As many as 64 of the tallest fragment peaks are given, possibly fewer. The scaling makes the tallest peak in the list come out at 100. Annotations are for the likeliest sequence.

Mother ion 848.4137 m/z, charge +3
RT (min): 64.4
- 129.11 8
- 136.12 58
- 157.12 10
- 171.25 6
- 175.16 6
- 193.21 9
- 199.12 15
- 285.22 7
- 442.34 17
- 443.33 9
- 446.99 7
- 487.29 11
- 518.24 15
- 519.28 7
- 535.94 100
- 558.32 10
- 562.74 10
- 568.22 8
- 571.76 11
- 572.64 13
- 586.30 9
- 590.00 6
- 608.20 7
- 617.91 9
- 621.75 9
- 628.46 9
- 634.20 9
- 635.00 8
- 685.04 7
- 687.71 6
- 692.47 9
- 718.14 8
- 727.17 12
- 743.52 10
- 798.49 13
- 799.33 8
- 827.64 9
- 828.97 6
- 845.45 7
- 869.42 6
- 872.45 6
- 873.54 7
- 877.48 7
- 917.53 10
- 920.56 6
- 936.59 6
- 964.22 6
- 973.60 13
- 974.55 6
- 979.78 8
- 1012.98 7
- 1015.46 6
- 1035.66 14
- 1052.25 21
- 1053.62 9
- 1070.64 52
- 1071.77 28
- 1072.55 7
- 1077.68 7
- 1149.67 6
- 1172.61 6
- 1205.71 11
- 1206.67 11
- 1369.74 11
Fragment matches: none
Possible identities: not identified
Neutral mass: 2542.219 Da

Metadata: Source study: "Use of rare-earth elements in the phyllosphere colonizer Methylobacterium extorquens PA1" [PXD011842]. The biological source of the sample is Methylorubrum extorquens PA1. The sample: strain: PA1; material: bacterial cells. Peptides were generated by digestion with trypsin. Spectra from Orbitrap Fusion, fragmentation method HCD. Fragment m/z values are accurate only to about 0.5.